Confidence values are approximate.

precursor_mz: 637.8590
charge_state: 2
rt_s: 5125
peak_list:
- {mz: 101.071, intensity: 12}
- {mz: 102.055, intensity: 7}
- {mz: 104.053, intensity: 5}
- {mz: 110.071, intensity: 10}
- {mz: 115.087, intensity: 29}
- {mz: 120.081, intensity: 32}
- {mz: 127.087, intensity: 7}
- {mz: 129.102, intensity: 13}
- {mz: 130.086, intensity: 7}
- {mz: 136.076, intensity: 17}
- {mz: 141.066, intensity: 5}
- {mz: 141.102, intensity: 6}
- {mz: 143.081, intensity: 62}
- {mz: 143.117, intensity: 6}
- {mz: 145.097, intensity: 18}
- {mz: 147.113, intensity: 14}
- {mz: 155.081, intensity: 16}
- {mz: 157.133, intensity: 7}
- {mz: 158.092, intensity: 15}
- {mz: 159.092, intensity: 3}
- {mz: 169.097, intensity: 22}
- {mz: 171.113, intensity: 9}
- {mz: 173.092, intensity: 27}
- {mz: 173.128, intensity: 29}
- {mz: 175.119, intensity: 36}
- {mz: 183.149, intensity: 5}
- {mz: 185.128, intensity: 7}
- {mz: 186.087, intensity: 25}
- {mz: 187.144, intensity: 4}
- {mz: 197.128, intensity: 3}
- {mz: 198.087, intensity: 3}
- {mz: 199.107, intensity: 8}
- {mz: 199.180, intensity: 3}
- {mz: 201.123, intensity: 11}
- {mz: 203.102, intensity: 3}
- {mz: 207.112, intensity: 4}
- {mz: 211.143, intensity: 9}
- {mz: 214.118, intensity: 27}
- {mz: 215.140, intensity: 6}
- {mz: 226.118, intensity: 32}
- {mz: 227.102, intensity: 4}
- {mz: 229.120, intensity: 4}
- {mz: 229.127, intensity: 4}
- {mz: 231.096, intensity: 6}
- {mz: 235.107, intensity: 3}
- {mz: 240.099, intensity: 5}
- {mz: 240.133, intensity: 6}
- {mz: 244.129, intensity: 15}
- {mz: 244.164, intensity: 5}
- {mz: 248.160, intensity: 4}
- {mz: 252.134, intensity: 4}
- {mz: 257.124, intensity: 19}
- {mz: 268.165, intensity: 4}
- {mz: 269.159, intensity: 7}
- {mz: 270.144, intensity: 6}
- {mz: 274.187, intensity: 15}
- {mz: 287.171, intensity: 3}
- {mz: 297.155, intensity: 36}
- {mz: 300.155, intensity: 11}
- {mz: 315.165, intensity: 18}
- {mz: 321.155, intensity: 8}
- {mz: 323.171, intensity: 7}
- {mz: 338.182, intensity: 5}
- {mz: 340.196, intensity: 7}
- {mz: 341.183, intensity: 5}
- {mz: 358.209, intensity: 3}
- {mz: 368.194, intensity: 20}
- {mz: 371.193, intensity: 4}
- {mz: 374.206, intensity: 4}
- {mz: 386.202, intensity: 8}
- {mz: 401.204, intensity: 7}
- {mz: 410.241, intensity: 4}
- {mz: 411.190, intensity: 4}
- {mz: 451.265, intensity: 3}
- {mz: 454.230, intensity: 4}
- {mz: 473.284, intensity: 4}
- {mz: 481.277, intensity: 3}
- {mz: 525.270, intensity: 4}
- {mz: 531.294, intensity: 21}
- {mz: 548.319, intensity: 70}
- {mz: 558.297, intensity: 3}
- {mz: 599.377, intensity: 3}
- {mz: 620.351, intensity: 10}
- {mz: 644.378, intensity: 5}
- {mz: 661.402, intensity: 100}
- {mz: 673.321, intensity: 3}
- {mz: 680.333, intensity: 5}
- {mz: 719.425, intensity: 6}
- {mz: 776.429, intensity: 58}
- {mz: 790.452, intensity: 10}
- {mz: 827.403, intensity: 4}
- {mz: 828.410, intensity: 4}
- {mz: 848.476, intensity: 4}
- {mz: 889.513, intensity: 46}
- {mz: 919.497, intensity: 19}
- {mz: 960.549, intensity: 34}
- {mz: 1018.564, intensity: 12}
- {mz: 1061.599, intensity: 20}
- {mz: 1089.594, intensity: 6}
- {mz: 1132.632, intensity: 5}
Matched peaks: immonium E (102.055); a(2) (115.087); immonium Y (136.076); b(2) (143.081); y(1)-NH3 (158.092); y(1) (175.119); b(3) (214.118); y(2)-NH3 (321.155); y(2) (338.182); internal PLY (374.206); internal ASLE (401.204); y(3) (451.265); y(4) (548.319); y(5)-NH3 (644.378); y(5) (661.402); y(6) (790.452); y(9) (1061.599); y(10) (1132.632)
What it could be: {"AAAASLEIPLYR": 0.99}
Mods: none | Molecular formula: C58H95N15O17 | Precursor mass error: +0.3 ppm | Intensity explained: 33% | Bond coverage: 8 of 11 | Measured neutral mass: 1273.703 Da | Residues whose order the peaks leave open: A4-L6

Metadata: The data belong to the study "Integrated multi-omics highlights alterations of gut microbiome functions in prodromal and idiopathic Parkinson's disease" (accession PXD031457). Multi-omics study (metagenomics, metatranscriptomics, metabolomics and metaproteomics) of fecal microbiomes from people with Parkinson's disease, people with idiopathic REM sleep behaviour disorder (a prodrome of Parkinson's disease) and healthy controls. These runs are label-free metaproteomics of stool samples, aimed at functional differences of the gut microbiome between the groups. Recorded for this sample: organism: human gut metagenome; material: feces. Digest: trypsin. Instrument for these spectra: Q Exactive HF.